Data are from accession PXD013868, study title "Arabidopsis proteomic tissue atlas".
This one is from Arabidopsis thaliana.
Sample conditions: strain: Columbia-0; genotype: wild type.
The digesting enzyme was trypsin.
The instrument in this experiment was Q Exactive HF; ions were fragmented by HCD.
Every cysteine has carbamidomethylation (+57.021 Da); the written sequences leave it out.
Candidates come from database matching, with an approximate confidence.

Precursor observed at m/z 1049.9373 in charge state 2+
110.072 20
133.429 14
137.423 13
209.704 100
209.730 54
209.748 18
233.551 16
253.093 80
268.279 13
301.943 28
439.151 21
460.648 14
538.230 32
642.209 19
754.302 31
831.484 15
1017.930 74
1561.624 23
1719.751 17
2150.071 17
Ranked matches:
1) HDGEVTDLSM[+15.9949]CQWM[+15.9949]TTR [0.90]
Mods: oxidation on M10 and oxidation on M14 | Mass error: +2.2 ppm | Cleavages seen: 4 of 16 | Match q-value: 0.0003 | Precursor neutral mass: 2097.860 Da | Residues whose order the peaks leave open: H1-D2, G3-E4, T6-D7, L8-R17
Peak identities: b_2 = 253.093, p-CH4SO++ = 1017.930, b_5 = 538.230, b_7 = 754.302, y_12 = 1561.624, b_4 = 439.151, immonium H = 110.072